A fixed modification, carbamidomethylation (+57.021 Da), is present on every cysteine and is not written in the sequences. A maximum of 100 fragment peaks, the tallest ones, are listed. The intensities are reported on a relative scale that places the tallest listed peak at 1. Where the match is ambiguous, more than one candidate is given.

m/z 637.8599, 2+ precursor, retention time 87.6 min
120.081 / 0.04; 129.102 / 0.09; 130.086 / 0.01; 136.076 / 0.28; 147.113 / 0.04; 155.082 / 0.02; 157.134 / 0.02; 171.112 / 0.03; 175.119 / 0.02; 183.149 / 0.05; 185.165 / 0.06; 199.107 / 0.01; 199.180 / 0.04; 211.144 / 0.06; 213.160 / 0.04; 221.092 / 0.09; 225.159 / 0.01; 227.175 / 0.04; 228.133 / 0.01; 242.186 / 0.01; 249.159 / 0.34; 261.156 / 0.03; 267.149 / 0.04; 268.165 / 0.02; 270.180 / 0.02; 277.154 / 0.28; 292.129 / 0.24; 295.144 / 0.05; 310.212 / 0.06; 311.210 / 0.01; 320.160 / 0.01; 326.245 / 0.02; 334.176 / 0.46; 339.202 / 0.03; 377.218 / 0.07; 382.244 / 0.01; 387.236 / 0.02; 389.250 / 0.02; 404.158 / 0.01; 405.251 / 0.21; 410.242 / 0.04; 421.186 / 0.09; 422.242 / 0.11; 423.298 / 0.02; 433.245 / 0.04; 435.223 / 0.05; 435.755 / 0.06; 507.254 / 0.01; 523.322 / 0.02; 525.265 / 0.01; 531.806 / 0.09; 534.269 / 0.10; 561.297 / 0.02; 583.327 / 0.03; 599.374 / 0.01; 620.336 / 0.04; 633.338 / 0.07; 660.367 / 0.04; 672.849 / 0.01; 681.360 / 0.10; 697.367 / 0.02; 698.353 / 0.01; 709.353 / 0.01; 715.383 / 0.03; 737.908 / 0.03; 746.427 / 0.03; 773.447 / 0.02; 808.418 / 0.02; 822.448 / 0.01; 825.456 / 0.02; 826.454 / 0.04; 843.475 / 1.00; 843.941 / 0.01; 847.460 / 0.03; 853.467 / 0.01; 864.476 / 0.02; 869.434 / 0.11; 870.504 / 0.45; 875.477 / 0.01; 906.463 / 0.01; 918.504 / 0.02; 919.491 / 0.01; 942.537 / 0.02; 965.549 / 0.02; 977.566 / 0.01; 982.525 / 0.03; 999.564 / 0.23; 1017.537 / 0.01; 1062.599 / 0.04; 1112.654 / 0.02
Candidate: YGAIPIVGDLTR - confident, 99%
Chemical formula: C58H95N15O17
Calculated monoisotopic mass: 1273.7030 Da
Explained intensity: 22%
Bonds covered: 8 of 11
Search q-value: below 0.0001
Observed mass: 1273.705 Da
Order not fixed by the main ion series: Y1-G2, G8-D9, L10-T11
What each peak is: 175.12 = y1, 389.25 = y3, 561.30 = y5, 660.37 = y6, 773.45 = y7, 870.50 = y8, 435.76 = y8(2+), 221.09 = b2, 292.13 = b3, 270.18 = int. IVG, 310.21 = int. PIV, 339.20 = int. GAIP, 423.30 = int. IPIV, 136.08 = Imm-Y
Apparently also in the isolation window: YLGVPLVLCNK (2+, m/z 638.36): 147.11 = y1, 261.16 = y2, 277.15 = b2, 334.18 = b3, 421.19 = y3, 433.25 = b4, 534.27 = y4, 633.34 = y5, 746.43 = y6, 843.48 = y7, 942.54 = y8, 999.56 = y9, 1112.65 = y10

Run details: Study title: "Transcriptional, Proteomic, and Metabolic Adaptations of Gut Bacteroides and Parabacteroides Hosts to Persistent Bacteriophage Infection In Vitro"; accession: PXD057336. The proteins had been digested by trypsin. The measurements used Orbitrap Exploris 480 as the mass spectrometer and HCD for fragmentation.